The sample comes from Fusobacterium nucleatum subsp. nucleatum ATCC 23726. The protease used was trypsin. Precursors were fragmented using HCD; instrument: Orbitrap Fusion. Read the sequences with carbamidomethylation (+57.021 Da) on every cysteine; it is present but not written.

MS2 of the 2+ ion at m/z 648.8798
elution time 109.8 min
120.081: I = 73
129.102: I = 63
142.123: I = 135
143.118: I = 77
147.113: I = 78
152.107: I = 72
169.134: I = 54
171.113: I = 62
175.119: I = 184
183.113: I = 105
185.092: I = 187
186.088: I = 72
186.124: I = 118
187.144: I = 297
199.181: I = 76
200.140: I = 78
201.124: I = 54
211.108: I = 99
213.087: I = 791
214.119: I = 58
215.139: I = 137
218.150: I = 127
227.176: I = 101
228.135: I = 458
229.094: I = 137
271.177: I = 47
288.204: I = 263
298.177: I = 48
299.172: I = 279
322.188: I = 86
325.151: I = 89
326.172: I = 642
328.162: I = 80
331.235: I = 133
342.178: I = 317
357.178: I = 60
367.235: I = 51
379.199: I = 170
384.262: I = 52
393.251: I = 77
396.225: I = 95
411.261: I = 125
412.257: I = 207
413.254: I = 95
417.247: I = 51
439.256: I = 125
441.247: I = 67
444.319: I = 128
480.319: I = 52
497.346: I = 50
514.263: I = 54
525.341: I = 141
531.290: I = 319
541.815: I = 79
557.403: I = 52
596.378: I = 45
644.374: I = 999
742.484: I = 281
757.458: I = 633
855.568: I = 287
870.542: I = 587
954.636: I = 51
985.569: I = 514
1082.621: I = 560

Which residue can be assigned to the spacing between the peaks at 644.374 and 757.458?
Here the gap is 113.084, a match for leucine or isoleucine (L/I) with its residue mass of 113.084.

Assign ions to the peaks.
175.119 → y1 +R
288.204 → y2 +L
417.247 → y3 +E
531.290 → y4 +N
644.374 → y5 +L
757.458 → y6 +I
870.542 → y7 +L
985.569 → y8 +D
1082.621 → y9 +P
541.815 → y9++
215.139 → b2 +LT
271.177 → y2-NH3
514.263 → y4-NH3
187.144 → a2
185.092 → internal-PD-CO
199.181 → internal-LI-CO
213.087 → internal-PD
227.176 → internal-LI
326.172 → internal-PDL
357.178 → internal-LNE
439.256 → internal-PDLI

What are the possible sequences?
LTPDLILNELR - firm
Probably mixed in: LNNVIGQILLAK/2 at m/z 648.41, with y1 147.113, y2 218.150, b2 228.135, y3 331.235, b3 342.178, b4 441.247, y4 444.319, y5 557.403, y7 742.484, y8 855.568, y9 954.636